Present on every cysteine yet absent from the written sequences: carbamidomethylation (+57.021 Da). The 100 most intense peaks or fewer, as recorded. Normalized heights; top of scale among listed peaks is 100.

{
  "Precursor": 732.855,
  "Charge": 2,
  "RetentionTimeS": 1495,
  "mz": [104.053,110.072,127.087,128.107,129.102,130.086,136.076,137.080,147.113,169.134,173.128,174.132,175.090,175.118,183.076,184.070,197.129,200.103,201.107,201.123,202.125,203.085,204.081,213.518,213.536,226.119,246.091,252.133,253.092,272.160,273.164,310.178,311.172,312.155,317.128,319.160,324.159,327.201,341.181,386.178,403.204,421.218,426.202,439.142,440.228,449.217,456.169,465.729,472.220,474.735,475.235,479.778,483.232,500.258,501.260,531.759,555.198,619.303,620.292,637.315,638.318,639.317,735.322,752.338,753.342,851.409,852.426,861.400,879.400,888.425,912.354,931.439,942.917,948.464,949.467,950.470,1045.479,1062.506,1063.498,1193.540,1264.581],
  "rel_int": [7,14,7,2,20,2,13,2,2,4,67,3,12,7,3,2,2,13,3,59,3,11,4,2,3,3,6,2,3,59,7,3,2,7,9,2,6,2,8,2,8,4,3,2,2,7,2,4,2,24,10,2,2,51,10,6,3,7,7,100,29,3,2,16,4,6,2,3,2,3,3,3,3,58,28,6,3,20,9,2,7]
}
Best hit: SIAMNPVDHPNGGR - 0.99
PTMs: none
Formula: C60H97N21O20S
Monoisotopic mass: 1463.6939 Da
Bond coverage: 10 of 13
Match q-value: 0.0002
Stretches of unproven order: S1-I2, N11-G13
Peak annotations: 175.118 y1 | 500.258 y5 | 637.315 y6 | 752.338 y7 | 851.409 y8 | 948.464 y9 | 474.735 y9^2+ | 1193.540 y11 | 1264.581 y12 | 201.123 b2 | 272.160 b3 | 403.204 b4 | 483.232 b9^2+ | 1062.506 b10 | 531.759 b10^2+ | 386.178 y4-NH3 | 620.292 y6-NH3 | 735.322 y7-NH3 | 931.439 y9-NH3 | 465.729 y9-H2O^2+ | 1045.479 b10-NH3 | 173.128 a2 | 169.134 internal PV-CO | 175.090 internal AM-CO | 197.129 internal PV | 203.085 internal AM | 246.091 internal MN | 253.092 internal DH | 311.172 internal NPV | 312.155 internal PVD | 317.128 internal AMN | 449.217 internal PVDH | 104.053 imm M | 110.072 imm H | 174.132 a2 isotope | 202.125 b2 isotope | 273.164 b3 isotope | 475.235 y9^2+ isotope | 501.260 y5 isotope | 638.318 y6 isotope | 639.317 y6 2nd isotope | 753.342 y7 isotope | 949.467 y9 isotope | 950.470 y9 2nd isotope

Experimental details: Source species: Hyphomicrobium sp. MC8b. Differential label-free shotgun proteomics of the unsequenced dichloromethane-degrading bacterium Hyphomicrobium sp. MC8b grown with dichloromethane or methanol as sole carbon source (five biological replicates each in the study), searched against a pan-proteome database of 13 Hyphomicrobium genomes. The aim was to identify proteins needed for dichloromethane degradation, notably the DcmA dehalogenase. Conditions of this sample: strain: MC8b; material: cells; medium: mineral minimal medium; time: exponential phase; genome: PRJEB40967. Proteolysis was carried out with trypsin. The peptides were measured on Q Exactive HF.